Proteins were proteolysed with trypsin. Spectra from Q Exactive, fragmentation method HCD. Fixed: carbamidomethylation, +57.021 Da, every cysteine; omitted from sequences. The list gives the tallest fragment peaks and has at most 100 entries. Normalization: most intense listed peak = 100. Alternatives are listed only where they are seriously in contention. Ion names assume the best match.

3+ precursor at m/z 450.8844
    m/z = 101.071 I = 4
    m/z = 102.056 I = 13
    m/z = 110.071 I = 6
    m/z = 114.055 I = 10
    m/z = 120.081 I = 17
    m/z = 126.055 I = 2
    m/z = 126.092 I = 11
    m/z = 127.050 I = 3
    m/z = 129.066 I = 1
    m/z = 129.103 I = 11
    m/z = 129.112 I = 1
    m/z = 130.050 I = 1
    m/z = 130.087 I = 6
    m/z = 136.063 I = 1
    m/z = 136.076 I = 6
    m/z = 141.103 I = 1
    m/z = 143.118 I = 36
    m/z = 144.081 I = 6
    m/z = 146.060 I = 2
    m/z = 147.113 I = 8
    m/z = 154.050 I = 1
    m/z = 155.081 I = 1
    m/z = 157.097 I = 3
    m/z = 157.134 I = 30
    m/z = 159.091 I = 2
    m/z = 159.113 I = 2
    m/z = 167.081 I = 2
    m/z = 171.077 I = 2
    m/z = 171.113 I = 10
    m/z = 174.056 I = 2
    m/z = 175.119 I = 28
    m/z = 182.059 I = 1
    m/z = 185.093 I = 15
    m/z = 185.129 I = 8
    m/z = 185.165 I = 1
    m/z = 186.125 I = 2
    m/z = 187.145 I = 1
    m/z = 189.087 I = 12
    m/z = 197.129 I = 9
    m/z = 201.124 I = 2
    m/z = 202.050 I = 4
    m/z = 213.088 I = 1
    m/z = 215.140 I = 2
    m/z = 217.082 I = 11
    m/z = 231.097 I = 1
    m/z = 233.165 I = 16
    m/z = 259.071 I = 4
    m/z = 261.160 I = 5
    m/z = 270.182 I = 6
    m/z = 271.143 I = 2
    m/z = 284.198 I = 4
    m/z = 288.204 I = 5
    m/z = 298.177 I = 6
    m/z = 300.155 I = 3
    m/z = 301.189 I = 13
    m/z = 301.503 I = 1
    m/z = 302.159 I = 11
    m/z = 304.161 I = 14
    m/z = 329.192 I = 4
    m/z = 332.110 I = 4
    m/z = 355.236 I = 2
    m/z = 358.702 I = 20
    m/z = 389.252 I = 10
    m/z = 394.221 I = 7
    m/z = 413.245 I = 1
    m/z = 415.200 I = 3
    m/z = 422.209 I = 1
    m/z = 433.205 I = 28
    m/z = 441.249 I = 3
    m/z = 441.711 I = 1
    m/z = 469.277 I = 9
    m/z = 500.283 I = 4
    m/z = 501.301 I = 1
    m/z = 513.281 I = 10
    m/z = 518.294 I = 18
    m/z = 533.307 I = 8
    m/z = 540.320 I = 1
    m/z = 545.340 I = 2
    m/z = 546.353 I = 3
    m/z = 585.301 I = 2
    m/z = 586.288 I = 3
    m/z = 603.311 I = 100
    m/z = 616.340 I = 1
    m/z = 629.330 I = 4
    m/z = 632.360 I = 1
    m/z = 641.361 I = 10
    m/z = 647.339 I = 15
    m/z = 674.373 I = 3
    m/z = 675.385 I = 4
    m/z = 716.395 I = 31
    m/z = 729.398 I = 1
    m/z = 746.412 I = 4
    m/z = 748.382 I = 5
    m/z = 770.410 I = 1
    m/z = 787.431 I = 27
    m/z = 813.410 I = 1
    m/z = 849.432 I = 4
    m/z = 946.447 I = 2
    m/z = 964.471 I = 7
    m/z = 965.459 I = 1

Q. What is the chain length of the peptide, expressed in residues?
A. 12 residues in total.

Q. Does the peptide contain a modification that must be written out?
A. The answer is no.

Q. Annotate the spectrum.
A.
102.056: imm(E)
129.112: imm(R)
143.118: a2
171.113: b2
175.119: y1
186.125: y3-H2O(2+)
288.204: y2
389.252: y3
500.283: y4-H2O
518.294: y4
629.330: y5-H2O
647.339: y5
748.382: y6
849.432: y7
946.447: y8-H2O
964.471: y8

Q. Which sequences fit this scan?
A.
1. GLSEDTTEETLR, almost certain

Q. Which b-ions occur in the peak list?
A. b2.

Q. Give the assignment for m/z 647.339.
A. Peak at m/z 647.339, assigned y5: the last 5 residues (EETLR), charge 1+.